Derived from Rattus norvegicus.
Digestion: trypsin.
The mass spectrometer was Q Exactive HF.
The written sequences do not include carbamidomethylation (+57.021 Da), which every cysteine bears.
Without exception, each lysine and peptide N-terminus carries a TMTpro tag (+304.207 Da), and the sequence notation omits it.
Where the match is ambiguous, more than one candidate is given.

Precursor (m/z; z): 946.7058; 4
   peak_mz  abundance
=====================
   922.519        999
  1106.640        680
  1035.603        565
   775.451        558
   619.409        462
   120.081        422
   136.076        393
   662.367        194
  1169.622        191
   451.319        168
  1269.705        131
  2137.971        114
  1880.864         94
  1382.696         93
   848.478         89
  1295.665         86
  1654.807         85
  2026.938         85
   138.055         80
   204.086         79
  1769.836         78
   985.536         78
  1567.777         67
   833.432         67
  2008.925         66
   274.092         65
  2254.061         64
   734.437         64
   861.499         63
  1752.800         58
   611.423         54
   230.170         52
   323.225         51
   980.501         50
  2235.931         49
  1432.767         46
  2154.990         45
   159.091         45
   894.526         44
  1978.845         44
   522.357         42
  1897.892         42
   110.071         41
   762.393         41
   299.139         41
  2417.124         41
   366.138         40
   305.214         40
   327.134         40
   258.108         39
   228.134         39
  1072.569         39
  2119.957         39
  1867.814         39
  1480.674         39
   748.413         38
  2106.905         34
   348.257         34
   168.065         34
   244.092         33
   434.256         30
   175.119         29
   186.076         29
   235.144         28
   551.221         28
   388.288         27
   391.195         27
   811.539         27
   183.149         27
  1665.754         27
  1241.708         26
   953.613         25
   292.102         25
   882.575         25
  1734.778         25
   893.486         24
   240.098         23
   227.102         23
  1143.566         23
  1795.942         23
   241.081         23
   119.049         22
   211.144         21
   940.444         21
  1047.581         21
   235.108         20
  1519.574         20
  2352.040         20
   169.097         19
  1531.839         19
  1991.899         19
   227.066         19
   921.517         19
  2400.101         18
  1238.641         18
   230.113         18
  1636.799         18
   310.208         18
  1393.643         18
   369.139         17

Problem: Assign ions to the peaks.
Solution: 451.319 [y1], 522.357 [y2], 619.409 [y3], 310.208 [y3^2+], 734.437 [y4], 848.478 [y5], 985.536 [y6], 1072.569 [y7], 1169.622 [y8], 1393.643 [y10], 1480.674 [y11], 1665.754 [y13], 1752.800 [y14], 1867.814 [y15], 2352.040 [y19], 434.256 [b1], 662.367 [b3], 775.451 [b4], 922.519 [b5], 1035.603 [b6], 1106.640 [b7], 1269.705 [b8], 1432.767 [b9], 1531.839 [b10], 1238.641 [y9-98], 1295.665 [y10-98], 1382.696 [y11-98], 1567.777 [y13-98], 1654.807 [y14-98], 1734.778 [y14-18], 1769.836 [y15-98], 1897.892 [y16-98], 1978.845 [y16-17], 2026.938 [y17-98], 2106.905 [y17-18], 2154.990 [y18-98], 2235.931 [y18-17], 2254.061 [y19-98], 2417.124 [y20-98], 894.526 [a5], 1241.708 [a8], 169.097 [int(PA)], 228.134 [int(VQ)], 230.113 [int(QE-28)], 235.108 [int(AY)], 240.098 [int(QE-18)], 244.092 [int(QD)], 258.108 [int(QE)], 299.139 [int(YY-28)], 327.134 [int(YY)], 391.195 [int(YVQ)], 551.221 [int(PSHND)], 110.071 [imm(H)], 120.081 [imm(F)], 136.076 [imm(Y)], 305.214 [cleaved tag]

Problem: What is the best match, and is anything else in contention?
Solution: ELDLFLAYYVQEQDSGQSGS[Phospho]PSHNDPAK
Conf.: 98%

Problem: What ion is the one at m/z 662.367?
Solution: At m/z 662.367 the ion is b3, which denotes the first 3 residues (ELD), charge 1+.

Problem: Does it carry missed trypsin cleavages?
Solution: None.